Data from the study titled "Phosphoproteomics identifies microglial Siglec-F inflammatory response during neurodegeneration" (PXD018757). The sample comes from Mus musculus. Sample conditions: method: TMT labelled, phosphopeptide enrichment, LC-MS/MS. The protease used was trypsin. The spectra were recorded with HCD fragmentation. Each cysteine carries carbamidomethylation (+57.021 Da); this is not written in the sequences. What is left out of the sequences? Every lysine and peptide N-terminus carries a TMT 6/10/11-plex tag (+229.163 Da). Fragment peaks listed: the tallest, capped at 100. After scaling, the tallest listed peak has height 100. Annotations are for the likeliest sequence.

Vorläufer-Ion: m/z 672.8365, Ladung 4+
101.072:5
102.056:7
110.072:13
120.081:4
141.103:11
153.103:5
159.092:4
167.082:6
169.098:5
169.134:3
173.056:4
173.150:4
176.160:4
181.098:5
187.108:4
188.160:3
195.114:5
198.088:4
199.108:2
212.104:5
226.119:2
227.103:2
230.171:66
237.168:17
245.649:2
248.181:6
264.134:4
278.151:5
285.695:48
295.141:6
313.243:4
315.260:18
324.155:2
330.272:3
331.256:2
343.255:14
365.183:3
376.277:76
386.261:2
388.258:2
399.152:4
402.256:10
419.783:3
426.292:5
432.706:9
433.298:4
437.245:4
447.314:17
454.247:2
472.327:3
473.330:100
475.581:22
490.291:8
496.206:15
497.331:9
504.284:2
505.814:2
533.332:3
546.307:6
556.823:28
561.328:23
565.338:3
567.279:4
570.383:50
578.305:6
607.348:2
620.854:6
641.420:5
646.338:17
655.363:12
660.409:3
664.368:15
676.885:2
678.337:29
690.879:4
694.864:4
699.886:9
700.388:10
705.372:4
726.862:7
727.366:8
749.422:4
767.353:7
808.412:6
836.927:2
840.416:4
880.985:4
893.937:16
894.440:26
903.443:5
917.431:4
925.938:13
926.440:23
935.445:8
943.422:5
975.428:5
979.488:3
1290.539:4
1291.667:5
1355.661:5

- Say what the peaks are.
  376.277 [y1]; 473.330 [y2]; 237.168 [y2^2+]; 570.383 [y3]; 285.695 [y3^2+]; 641.420 [y4]; 343.255 [b1]; 490.291 [b2]; 561.328 [b3]; 578.305 [b8^2+]; 426.292 [b2-CH4SO]; 497.331 [b3-CH4SO]; 1355.661 [b10-H3PO4]; 678.337 [b10-H3PO4^2+]; 726.862 [b11-H3PO4^2+]; 925.938 [b15-H3PO4^2+]; 315.260 [a1]; 533.332 [a3]; 141.103 [internal AP-CO]; 169.098 [internal AP]; 173.056 [internal GD]; 195.114 [internal PP]; 199.108 [internal PE-CO]; 227.103 [internal PE]; 324.155 [internal PPE]; 399.152 [internal PEGD]; 496.206 [internal PPEGD]; 102.056 [imm(E)]; 230.171 [tag ion]; 727.366 [b11-H3PO4^2+ iso1]; 926.440 [b15-H3PO4^2+ iso1]

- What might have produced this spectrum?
  1. IM[Oxidation]APPERDMS[Phospho]PPEGDVAPPK (prob. 0.99)

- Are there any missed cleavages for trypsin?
  1, on the C-terminal side of R7.